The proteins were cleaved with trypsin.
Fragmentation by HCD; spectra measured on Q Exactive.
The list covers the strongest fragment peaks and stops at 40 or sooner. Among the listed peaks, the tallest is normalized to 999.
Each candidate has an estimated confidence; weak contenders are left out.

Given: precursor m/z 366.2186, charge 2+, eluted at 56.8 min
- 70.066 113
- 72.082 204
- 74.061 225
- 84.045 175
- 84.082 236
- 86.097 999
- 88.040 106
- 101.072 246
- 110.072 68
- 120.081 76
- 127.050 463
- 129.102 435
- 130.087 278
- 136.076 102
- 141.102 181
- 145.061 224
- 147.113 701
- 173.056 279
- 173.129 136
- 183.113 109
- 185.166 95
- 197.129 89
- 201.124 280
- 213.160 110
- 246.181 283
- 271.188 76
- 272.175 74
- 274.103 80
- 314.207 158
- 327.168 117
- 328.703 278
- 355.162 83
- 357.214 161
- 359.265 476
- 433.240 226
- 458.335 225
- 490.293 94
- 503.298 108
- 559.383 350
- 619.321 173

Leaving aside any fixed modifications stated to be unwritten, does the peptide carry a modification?
The answer is no.

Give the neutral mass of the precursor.
730.423 Da, obtained as 2 × (m/z − 1.00728).

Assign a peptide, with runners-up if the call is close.
GDTVLVK
Estimated confidence: confident, 99%

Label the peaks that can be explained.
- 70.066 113 ?
- 72.082 204 imm. V
- 74.061 225 imm. T
- 84.045 175 ?
- 84.082 236 imm. K-NH3
- 86.097 999 imm. L/I
- 88.040 106 imm. D
- 101.072 246 ?
- 110.072 68 ?
- 120.081 76 ?
- 127.050 463 ?
- 129.102 435 y1-H2O
- 130.087 278 y1-NH3
- 136.076 102 ?
- 141.102 181 ?
- 145.061 224 a2
- 147.113 701 y1
- 173.056 279 b2
- 173.129 136 int(TV-CO)
- 183.113 109 int(TV-H2O)
- 185.166 95 int(VL-CO)
- 197.129 89 ?
- 201.124 280 int(TV)
- 213.160 110 int(VL)
- 246.181 283 y2
- 271.188 76 y5-H2O++
- 272.175 74 ?
- 274.103 80 b3
- 314.207 158 int(TVL)
- 327.168 117 ?
- 328.703 278 y6-H2O++
- 355.162 83 b4-H2O
- 357.214 161 p-H2O++
- 359.265 476 y3
- 433.240 226 ?
- 458.335 225 y4
- 490.293 94 ?
- 503.298 108 ?
- 559.383 350 y5
- 619.321 173 ?